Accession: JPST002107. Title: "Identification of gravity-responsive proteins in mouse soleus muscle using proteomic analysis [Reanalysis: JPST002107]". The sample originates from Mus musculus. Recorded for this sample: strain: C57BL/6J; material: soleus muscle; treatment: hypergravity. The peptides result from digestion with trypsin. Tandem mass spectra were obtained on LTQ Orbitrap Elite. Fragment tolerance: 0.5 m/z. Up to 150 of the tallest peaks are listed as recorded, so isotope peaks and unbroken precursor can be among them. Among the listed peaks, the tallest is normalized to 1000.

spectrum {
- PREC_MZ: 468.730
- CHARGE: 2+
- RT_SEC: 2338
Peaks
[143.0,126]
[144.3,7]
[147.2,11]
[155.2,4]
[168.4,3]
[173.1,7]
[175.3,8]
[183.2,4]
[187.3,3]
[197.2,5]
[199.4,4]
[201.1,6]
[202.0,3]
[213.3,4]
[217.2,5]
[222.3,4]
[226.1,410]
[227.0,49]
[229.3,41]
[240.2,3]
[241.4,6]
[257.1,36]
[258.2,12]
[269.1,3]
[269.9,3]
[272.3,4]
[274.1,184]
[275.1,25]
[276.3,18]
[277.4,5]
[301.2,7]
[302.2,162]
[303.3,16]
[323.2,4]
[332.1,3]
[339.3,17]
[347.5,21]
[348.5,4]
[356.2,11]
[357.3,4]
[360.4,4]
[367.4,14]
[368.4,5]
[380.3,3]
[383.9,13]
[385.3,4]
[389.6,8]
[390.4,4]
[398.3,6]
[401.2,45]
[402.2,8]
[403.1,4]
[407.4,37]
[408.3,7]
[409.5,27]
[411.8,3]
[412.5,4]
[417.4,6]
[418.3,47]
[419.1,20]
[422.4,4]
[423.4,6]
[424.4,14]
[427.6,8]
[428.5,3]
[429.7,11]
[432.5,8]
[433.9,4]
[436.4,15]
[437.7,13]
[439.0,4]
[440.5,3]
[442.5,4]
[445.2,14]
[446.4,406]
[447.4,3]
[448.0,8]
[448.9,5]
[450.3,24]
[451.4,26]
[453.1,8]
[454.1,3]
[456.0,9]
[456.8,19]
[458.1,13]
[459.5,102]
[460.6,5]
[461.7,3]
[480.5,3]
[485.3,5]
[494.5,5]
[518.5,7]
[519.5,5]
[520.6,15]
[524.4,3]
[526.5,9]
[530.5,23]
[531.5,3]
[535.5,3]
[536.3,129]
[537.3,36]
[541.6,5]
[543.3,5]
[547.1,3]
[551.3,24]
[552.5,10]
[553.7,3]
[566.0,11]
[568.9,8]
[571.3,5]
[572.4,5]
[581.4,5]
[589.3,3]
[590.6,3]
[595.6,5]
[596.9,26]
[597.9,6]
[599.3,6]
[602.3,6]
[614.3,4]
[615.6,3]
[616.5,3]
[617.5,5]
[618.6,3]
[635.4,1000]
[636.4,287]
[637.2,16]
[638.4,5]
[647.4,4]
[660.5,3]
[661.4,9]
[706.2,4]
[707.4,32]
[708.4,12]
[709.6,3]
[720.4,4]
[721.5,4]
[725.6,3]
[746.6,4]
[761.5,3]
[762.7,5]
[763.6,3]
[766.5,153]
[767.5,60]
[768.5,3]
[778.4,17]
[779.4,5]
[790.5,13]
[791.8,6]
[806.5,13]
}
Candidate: (cam)-LMVEMEK - 0.80
Neutral mass: 935.445 Da
Ion assignments: 143.0 a1; 274.1 a2; 302.2 b2; 401.2 b3; 402.2 b3 M+1; 407.4 y3; 408.3 y3 M+1; 459.5 parent-H2O^2; 536.3 y4; 537.3 y4 M+1; 635.4 y5; 636.4 y5 M+1; 766.5 y6; 767.5 y6 M+1